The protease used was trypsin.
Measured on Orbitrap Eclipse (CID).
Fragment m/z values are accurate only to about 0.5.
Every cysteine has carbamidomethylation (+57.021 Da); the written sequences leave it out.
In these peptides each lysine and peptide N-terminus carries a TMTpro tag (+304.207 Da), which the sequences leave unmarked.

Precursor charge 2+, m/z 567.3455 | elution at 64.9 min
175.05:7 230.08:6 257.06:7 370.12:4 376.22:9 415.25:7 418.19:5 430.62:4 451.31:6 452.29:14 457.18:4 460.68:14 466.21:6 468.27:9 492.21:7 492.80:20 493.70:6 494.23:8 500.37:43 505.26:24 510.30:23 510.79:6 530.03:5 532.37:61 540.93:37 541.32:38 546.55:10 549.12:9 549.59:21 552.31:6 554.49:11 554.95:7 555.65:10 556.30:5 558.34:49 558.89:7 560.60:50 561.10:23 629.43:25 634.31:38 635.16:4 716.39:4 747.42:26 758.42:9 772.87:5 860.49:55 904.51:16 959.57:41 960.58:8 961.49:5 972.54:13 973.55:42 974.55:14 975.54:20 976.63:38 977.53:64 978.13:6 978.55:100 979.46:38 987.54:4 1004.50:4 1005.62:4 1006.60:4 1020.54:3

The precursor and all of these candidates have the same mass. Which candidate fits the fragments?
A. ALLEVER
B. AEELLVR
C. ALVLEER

B fits best. Count the b and y ions that match: 5 for A, 10 for B and 5 for C.

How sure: 0.99
Peak assignments:
175.05 → y1
257.06 → y2-NH3
376.22 → b1
500.37 → y4
505.26 → b2
558.34 → p-H2O++
629.43 → y5
634.31 → b3
635.16 → b3 isotope
747.42 → b4
758.42 → y6
860.49 → b5
959.57 → b6
960.58 → b6 isotope